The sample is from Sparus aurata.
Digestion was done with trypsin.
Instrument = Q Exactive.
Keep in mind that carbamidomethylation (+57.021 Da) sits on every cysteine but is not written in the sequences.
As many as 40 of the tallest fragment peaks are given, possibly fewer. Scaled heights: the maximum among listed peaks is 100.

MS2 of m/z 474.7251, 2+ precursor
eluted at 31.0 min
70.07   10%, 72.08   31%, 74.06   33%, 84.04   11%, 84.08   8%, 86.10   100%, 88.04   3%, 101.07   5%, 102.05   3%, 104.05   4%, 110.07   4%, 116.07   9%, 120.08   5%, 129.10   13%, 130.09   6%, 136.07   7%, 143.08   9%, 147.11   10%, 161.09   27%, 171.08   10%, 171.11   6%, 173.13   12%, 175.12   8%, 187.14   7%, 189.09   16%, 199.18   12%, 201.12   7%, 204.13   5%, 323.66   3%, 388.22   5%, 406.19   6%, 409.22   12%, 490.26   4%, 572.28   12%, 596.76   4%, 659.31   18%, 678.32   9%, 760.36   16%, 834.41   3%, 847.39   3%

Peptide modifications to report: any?
No, nothing to report.

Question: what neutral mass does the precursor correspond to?
Result 947.436 Da; calc: (m/z − 1.00728) × 2.

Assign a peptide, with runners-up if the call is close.
1. TSTSYSFR 0.99

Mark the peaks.
y(1) 175.12; y(3) 409.22; y(4) 572.28; y(5) 659.31; y(6) 760.36; y(7) 847.39; b(2) 189.09; b(2)-H2O 171.08; a(1) 74.06; a(2) 161.09; immonium F 120.08; immonium Y 136.07

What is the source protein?
Keratin 15 (krt94, A0A671TYG0), residues 5 to 12.

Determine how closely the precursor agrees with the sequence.
Calculated m/z 474.7247 implies an error of +0.8 ppm.

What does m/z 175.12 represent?
m/z: 175.12 | Ion: y(1) | Description: the last residue (R), charge 1+